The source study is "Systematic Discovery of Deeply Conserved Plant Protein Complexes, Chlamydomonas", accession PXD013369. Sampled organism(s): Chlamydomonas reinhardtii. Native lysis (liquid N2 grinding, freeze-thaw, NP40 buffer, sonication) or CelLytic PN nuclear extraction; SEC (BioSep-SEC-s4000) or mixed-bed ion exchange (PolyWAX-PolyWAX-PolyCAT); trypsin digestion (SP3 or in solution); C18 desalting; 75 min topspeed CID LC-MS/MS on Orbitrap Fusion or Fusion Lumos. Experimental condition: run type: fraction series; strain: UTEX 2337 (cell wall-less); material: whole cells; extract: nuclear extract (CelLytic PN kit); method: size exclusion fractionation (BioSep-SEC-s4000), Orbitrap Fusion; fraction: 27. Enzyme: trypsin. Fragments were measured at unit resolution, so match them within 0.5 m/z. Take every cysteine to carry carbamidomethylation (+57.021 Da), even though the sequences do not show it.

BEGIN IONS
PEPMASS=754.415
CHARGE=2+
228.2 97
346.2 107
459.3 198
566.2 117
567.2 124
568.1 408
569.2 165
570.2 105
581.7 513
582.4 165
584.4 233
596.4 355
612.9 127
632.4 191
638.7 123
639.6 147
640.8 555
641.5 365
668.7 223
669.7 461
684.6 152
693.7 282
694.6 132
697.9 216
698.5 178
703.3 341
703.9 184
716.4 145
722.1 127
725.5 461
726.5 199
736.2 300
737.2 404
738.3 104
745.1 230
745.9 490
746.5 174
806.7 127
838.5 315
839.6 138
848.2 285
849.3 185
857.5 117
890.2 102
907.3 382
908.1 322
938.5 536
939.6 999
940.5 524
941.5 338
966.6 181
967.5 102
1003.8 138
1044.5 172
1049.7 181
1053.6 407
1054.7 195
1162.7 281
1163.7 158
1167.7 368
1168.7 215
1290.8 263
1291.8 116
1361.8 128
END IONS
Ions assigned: {"y3 +QAK": 346.2, "y4 +L": 459.3, "y5 +H": 596.4, "y6 +E": 725.5, "y7 +I": 838.5, "y8 +Q": 966.6, "y9 +S": 1053.6, "y10 +N": 1167.7, "y10²⁺": 584.4, "y11²⁺ +I": 640.8, "y12²⁺ +N": 697.9, "b2 +LN": 228.2, "b9": 1049.7, "b10 +L": 1162.7, "b11 +Q": 1290.8, "b12 +A": 1361.8, "y6 isotope": 726.5, "y7 isotope": 839.6, "y8 isotope": 967.5, "y9 isotope": 1054.7, "b10 isotope": 1163.7, "y10 isotope": 1168.7, "b11 isotope": 1291.8}
Rank 1: LNINSQIEHLQAK
ID confidence: high
Mods: none; Chemical formula: C65H110N20O21; Monoisotopic mass: 1506.8154 Da; Matched intensity: 34%; Protein's organism: Chlamydomonas reinhardtii; Stretches of unproven order: none